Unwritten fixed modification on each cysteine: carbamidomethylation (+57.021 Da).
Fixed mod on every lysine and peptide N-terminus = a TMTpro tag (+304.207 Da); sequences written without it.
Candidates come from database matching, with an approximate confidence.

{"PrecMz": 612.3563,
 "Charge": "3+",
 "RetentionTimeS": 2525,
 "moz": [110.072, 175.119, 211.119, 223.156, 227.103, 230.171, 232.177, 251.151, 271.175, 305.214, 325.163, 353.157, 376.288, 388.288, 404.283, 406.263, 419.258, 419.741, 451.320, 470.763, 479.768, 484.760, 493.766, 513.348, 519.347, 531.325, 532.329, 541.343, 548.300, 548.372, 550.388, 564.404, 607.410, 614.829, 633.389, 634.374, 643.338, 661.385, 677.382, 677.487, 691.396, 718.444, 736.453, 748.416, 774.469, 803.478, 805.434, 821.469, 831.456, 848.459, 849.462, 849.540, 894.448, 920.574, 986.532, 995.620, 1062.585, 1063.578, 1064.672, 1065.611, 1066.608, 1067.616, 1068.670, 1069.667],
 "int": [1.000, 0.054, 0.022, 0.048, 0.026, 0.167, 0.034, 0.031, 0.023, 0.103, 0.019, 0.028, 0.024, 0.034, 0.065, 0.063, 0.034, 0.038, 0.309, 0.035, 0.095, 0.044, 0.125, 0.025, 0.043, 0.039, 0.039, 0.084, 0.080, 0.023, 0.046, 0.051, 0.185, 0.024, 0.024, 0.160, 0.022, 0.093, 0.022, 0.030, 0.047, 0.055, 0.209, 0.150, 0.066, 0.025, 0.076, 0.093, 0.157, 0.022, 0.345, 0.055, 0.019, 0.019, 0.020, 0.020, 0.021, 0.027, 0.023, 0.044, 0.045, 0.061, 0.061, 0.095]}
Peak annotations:
m/z 451.320: y1
m/z 550.388: y2
m/z 607.410: y3
m/z 736.453: y4
m/z 849.540: y5
m/z 406.263: b1
m/z 519.347: b2
m/z 634.374: b3
m/z 691.396: b4
m/z 748.416: b5
m/z 849.462: b6
m/z 986.532: b7
m/z 493.766: b7²⁺
m/z 614.829: b9²⁺
m/z 643.338: b10²⁺
m/z 718.444: y4-H2O
m/z 831.456: b6-H2O
m/z 484.760: b7-H2O²⁺
m/z 821.469: a6
m/z 223.156: HI-CO internal
m/z 251.151: HI internal
m/z 353.157: GGTH internal
m/z 110.072: imm. H
m/z 305.214: intact tag
Peptide: TIDGGTHIEGVK
Posterior probability: 99%
Elemental formula: C68[13C]14H137N17[15N]4O25; Theoretical neutral mass: 1834.0446 Da; Intensity explained: 65%; Cleavages seen: 11 of 11; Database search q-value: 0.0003; Measured neutral mass: 1834.047 Da

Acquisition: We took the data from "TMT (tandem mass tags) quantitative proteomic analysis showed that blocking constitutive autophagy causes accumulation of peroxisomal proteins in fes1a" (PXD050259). Biological source: Arabidopsis thaliana. The digesting enzyme was trypsin. Recorded with HCD fragmentation (instrument: Q Exactive HF).